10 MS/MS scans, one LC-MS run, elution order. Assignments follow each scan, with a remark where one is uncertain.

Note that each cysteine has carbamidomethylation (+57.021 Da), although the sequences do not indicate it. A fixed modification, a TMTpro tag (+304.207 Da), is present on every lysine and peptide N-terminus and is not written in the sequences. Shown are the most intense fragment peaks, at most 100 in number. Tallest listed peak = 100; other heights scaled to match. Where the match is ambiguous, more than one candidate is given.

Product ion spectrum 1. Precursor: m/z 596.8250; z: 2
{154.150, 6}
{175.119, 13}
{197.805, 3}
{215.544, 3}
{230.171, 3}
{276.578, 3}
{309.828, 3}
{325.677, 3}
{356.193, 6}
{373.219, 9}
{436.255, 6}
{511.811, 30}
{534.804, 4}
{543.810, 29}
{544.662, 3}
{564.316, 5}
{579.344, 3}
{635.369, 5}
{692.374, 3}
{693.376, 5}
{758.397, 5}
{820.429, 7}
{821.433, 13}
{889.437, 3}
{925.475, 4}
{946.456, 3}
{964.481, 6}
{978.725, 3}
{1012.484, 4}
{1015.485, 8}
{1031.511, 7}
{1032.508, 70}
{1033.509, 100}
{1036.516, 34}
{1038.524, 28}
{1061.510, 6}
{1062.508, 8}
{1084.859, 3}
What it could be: {"MQQQPTR": "45%", "other": "55%"}
Fragment matches: y1 (175.12), y3 (373.22), b4 (820.43), b1 (436.26), y3-NH3 (356.19), b2 (564.32), b3 (692.37)

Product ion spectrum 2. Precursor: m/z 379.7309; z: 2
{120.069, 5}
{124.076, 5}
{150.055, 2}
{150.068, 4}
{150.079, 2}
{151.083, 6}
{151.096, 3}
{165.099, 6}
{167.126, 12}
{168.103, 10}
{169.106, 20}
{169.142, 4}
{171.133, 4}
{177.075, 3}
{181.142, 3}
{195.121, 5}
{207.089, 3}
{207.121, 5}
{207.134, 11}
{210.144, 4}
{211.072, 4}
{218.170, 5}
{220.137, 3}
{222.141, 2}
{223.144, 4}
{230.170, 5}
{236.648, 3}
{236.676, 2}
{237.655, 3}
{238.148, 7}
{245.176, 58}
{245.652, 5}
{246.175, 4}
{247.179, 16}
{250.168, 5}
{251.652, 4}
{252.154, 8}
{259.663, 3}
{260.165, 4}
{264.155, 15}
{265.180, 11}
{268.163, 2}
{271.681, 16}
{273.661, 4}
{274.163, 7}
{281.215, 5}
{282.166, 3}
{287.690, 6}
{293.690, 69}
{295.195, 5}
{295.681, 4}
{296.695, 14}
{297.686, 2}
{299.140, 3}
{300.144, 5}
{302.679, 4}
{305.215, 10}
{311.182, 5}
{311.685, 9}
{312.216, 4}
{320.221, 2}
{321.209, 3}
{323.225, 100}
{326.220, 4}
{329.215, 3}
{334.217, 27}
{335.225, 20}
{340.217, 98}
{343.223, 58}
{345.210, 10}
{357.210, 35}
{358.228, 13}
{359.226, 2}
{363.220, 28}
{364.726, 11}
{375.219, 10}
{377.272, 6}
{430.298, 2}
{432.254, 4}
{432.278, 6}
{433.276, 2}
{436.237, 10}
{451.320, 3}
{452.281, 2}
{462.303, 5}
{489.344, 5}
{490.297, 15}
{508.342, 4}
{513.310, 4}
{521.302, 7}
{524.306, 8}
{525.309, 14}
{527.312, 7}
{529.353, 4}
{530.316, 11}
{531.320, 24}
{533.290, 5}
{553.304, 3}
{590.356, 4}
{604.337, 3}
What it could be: no confident match

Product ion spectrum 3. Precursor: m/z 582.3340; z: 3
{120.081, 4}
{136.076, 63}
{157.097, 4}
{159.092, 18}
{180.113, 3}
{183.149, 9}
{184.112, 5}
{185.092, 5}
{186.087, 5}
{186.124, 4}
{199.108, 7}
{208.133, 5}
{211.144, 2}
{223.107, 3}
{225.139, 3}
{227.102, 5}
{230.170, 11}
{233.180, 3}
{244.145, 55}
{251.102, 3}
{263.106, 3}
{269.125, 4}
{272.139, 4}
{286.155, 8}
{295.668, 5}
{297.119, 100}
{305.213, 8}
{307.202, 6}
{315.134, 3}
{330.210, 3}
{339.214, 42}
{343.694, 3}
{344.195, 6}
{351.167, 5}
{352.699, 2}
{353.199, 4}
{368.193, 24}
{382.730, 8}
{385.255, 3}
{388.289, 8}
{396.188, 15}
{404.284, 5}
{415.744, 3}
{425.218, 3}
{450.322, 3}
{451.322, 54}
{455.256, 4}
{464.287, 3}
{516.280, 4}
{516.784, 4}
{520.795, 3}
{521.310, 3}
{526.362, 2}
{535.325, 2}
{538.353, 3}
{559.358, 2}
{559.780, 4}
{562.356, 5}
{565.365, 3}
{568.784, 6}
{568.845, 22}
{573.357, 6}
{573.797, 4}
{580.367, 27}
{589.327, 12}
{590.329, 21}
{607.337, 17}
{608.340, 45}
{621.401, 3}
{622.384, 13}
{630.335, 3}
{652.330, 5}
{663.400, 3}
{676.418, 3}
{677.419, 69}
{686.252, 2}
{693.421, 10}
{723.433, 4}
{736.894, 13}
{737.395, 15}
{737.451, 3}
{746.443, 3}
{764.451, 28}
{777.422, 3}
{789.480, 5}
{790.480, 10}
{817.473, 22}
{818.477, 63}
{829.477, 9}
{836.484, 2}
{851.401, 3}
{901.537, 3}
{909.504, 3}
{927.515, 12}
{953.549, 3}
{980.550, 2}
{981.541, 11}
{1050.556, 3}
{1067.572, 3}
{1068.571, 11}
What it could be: unassigned

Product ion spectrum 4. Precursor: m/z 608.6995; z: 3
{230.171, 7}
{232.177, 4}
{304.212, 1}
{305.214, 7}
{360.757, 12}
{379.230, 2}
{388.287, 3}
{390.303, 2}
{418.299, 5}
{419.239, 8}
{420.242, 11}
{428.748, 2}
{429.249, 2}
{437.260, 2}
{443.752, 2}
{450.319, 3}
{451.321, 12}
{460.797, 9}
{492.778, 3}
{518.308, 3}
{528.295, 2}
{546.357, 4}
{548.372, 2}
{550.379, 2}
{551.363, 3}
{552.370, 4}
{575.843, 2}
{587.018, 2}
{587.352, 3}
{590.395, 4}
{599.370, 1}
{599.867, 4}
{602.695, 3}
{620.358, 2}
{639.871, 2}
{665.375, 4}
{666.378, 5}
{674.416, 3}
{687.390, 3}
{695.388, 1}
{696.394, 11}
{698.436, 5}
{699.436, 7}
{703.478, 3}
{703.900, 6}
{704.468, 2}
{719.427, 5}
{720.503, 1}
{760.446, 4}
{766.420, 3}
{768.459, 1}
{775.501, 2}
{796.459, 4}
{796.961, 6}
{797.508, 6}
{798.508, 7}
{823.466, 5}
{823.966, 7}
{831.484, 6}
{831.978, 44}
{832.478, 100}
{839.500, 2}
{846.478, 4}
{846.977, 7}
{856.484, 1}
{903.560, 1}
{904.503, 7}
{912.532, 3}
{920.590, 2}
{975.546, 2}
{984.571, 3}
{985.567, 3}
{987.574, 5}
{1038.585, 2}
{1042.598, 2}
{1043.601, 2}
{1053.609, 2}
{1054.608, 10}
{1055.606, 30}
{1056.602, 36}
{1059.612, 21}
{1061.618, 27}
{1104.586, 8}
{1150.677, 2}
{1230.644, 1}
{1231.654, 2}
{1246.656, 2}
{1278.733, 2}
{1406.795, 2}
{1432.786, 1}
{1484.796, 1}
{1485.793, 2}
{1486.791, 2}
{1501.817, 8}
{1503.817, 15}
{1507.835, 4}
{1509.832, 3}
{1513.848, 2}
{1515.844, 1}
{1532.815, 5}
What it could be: {"LQQTEAELRK": "99%"}
Calculated mass: 1823.0762 Da | Share of listed intensity explained: 17% | Cleavages seen: 8 of 9
Fragment matches: y3^2 (360.76), y1 (451.32), y5^2 (460.80), b7 (1104.59), b5 (904.50), cleaved tag (305.21), y9^2 (703.90), b1 (418.30), y2-NH3 (590.40), b2 (546.36), b3 (674.42), y3-NH3 (703.48), b9^2 (687.39), precursor-H2O^3 (602.70), b6 (975.55), y8 (1278.73), a1 (390.30), y9 (1406.80), y8^2 (639.87), y7^2 (575.84), y5 (920.59), y7 (1150.68), y5-NH3 (903.56), y9-NH3^2 (695.39), y3 (720.50), y2^2 (304.21)

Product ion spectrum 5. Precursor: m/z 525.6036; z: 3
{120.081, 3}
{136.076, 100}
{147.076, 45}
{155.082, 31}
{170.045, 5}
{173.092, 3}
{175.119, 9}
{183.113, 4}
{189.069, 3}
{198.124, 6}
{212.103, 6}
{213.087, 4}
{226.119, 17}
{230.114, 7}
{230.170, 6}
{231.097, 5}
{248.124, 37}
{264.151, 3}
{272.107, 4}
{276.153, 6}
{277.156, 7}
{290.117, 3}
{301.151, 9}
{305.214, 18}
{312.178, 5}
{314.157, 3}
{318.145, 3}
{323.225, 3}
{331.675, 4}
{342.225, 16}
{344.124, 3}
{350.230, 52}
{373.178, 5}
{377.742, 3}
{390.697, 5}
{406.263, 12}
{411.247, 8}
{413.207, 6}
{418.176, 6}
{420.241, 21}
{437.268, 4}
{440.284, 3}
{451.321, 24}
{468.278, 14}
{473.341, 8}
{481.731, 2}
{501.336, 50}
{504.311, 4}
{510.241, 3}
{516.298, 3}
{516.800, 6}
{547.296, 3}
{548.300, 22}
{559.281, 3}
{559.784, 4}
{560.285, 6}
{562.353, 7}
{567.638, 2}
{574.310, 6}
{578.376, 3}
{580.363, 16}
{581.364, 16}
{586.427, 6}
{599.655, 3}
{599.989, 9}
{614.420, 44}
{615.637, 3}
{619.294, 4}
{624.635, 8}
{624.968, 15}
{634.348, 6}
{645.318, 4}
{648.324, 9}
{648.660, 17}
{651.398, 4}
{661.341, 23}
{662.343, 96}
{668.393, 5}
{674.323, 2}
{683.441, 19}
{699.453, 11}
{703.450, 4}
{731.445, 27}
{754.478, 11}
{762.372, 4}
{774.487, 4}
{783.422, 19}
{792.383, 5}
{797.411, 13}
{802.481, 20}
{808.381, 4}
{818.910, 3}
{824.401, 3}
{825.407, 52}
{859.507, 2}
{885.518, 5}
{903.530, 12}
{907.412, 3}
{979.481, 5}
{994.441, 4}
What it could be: {"YLSDMSYVHR": "98%"}
Calculated mass: 1573.7884 Da | Share of listed intensity explained: 20% | Cleavages seen: 9 of 9
Fragment matches: immonium Y (136.08), y5 (661.34), b4 (783.42), cleaved tag (305.21), b2 (581.36), b1 (468.28), y1 (175.12), y3 (411.25), y4 (574.31), y6 (792.38), b3 (668.39), y2 (312.18), y8 (994.44), y7 (907.41), a1 (440.28)

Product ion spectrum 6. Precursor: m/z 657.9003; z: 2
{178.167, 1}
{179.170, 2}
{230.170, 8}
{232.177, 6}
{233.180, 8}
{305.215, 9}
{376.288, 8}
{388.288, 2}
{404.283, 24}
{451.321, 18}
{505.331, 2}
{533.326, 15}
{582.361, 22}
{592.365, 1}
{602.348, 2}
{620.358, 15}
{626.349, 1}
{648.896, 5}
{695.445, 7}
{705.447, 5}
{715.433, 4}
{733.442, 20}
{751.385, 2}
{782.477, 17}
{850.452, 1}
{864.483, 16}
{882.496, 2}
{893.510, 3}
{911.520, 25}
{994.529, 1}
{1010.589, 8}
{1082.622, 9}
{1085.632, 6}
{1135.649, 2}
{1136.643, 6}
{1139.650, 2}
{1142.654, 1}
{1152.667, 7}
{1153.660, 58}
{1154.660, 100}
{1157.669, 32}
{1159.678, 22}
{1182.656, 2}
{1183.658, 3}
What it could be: unidentified

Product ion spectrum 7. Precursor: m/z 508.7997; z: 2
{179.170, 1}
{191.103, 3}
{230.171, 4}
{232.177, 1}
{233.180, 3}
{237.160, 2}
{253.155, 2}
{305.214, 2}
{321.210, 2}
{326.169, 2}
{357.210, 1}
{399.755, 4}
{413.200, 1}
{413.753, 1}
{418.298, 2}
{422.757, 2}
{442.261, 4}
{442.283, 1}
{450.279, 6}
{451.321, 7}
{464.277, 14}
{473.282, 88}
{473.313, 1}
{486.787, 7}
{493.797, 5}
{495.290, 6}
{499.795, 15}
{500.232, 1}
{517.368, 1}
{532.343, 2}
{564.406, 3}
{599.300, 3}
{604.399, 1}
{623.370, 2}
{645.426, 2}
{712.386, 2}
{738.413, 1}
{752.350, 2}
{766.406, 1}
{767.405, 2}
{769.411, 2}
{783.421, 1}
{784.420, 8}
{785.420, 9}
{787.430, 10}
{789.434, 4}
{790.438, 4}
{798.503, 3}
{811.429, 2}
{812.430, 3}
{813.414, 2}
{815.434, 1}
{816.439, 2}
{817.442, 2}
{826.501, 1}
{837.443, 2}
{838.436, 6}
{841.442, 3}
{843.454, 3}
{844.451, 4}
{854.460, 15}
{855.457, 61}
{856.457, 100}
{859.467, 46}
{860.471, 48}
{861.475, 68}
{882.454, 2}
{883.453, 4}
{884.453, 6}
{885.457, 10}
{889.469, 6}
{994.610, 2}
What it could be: no peptide assigned

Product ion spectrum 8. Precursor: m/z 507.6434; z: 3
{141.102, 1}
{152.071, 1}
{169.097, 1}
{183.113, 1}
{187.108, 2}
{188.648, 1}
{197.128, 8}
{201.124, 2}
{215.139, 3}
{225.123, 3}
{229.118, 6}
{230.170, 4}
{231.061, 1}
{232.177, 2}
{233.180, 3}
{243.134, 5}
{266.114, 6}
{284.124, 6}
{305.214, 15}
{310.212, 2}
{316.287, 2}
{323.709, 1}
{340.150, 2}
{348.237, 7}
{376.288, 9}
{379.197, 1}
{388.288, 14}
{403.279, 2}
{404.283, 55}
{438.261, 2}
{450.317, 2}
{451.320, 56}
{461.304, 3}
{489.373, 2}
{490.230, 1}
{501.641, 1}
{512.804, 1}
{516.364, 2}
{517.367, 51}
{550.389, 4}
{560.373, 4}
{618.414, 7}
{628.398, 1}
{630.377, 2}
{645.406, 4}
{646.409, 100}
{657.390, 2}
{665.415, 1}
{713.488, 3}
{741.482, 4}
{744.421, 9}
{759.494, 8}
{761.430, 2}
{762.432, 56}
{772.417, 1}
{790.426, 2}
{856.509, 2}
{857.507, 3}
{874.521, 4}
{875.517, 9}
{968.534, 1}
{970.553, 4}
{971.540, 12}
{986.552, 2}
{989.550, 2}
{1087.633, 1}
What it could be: unassigned

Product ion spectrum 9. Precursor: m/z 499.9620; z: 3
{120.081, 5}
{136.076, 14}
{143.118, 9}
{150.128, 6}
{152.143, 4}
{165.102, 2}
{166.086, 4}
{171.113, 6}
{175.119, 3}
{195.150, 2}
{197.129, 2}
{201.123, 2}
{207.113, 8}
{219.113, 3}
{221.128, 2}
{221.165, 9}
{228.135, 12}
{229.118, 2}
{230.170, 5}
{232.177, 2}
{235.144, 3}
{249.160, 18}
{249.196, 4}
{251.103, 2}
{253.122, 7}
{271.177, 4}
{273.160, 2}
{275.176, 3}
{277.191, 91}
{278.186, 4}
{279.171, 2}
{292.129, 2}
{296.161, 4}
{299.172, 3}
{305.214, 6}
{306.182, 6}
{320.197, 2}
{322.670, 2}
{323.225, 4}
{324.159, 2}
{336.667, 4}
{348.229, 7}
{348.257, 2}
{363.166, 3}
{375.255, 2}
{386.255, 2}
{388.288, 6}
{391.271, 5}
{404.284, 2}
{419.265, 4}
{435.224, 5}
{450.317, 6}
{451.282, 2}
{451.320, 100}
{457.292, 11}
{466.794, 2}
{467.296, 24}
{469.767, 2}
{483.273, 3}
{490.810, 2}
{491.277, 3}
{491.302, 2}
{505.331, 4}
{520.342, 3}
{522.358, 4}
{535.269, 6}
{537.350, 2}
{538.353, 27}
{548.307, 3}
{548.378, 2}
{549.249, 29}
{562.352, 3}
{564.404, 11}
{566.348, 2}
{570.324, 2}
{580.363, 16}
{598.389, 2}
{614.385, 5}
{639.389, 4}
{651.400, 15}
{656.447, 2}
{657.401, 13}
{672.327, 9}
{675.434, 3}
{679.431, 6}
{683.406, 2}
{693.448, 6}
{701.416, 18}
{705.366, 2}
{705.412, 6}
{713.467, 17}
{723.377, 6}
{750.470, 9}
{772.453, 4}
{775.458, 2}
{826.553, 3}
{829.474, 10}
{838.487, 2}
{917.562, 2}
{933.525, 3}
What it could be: {"DDHIGALLALR": "50%", "other": "50%"}
Fragment matches: y7 (713.47), b3 (672.33), b2 (535.27), cleaved tag (305.21), b3^2 (336.67), y2-NH3 (271.18), y8 (826.55), y1 (175.12), y6 (656.45), b8^2 (570.32)

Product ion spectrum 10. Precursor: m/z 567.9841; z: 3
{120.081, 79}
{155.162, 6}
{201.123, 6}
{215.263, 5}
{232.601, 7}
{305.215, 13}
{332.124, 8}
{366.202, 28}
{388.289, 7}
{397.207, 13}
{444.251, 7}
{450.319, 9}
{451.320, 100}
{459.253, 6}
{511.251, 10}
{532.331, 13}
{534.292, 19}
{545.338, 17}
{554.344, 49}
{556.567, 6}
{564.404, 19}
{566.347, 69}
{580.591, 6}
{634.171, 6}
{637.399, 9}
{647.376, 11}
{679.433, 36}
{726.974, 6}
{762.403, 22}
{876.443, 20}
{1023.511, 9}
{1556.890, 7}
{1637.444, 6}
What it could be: no reliable match

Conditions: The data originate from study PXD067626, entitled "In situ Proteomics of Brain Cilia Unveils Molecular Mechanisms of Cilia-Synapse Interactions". The sample under study is from Mus musculus. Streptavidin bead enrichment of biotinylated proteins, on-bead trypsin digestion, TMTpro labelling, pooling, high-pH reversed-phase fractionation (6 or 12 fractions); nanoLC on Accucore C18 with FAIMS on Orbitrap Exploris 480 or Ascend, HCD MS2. Sample details: extract: streptavidin-enriched biotinylated proteins; fraction: fraction 6. Digested with trypsin. Fragmentation method: HCD.